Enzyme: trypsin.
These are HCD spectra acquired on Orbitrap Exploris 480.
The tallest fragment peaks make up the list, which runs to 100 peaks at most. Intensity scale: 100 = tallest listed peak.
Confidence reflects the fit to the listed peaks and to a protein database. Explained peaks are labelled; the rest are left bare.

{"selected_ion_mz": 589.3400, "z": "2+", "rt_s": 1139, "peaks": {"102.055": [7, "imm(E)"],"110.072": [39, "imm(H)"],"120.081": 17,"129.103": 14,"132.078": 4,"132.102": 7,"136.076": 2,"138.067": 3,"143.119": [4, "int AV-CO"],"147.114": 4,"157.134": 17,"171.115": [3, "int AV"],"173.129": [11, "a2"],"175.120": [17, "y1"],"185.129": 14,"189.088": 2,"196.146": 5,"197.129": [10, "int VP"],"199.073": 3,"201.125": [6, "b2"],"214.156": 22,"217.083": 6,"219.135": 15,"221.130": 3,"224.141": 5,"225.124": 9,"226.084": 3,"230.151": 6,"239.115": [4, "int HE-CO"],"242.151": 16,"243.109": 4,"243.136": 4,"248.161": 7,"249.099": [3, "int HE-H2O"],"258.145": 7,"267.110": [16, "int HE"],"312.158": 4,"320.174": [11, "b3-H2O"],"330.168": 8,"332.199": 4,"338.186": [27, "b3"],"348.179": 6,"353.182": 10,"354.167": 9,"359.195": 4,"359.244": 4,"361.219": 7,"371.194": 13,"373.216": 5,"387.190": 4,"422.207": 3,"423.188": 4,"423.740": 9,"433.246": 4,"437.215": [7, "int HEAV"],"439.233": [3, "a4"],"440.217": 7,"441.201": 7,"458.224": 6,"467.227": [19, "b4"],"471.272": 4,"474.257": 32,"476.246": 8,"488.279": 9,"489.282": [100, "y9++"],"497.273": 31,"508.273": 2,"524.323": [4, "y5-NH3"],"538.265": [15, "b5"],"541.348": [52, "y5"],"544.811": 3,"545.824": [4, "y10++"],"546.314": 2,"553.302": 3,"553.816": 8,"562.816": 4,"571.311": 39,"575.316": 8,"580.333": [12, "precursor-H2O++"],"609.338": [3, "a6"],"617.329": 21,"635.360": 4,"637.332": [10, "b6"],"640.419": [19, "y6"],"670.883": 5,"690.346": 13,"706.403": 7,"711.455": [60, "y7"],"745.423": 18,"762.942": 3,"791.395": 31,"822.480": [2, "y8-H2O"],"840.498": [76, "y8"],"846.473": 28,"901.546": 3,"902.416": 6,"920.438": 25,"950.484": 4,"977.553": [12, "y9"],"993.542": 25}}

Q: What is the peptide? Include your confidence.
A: SLHEAVPGLVR
Reliability: almost certain
Lower-ranked matches: nothing close